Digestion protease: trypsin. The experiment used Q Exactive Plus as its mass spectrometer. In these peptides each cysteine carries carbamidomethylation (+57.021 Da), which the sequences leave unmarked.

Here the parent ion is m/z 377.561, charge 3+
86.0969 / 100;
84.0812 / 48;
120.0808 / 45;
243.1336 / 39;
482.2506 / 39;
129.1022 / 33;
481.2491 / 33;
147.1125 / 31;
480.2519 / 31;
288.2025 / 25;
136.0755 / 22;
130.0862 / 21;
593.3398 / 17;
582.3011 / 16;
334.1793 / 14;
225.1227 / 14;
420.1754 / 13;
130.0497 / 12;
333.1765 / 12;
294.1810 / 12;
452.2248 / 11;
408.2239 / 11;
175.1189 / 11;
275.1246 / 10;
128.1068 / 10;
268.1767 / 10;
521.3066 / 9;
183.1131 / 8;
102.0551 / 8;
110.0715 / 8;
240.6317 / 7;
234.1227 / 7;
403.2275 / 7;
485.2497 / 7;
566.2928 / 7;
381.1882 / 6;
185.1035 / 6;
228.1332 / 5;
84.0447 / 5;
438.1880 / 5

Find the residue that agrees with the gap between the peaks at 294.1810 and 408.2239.
It works out to 114.0429, which fits asparagine (N) (residue mass 114.0429).

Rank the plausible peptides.
KRPDLLNFK, 0.99

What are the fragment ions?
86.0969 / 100 immonium L/I;
84.0812 / 48 immonium K-NH3;
120.0808 / 45 immonium F;
243.1336 / 39 unknown;
482.2506 / 39 unknown;
129.1022 / 33 y1-H2O;
481.2491 / 33 unknown;
147.1125 / 31 y1;
480.2519 / 31 b4-NH3;
288.2025 / 25 unknown;
136.0755 / 22 unknown;
130.0862 / 21 y1-NH3;
593.3398 / 17 b5-NH3;
582.3011 / 16 unknown;
334.1793 / 14 unknown;
225.1227 / 14 unknown;
420.1754 / 13 unknown;
130.0497 / 12 unknown;
333.1765 / 12 unknown;
294.1810 / 12 y2;
452.2248 / 11 unknown;
408.2239 / 11 y3;
175.1189 / 11 unknown;
275.1246 / 10 unknown;
128.1068 / 10 unknown;
268.1767 / 10 b2-NH3;
521.3066 / 9 y4;
183.1131 / 8 unknown;
102.0551 / 8 unknown;
110.0715 / 8 unknown;
240.6317 / 7 b4-NH3++;
234.1227 / 7 unknown;
403.2275 / 7 unknown;
485.2497 / 7 unknown;
566.2928 / 7 unknown;
381.1882 / 6 unknown;
185.1035 / 6 unknown;
228.1332 / 5 unknown;
84.0447 / 5 unknown;
438.1880 / 5 unknown

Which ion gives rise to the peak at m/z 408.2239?
The ion y3 gives the peak at m/z 408.2239; it corresponds to the last 3 residues (NFK), charge 1+.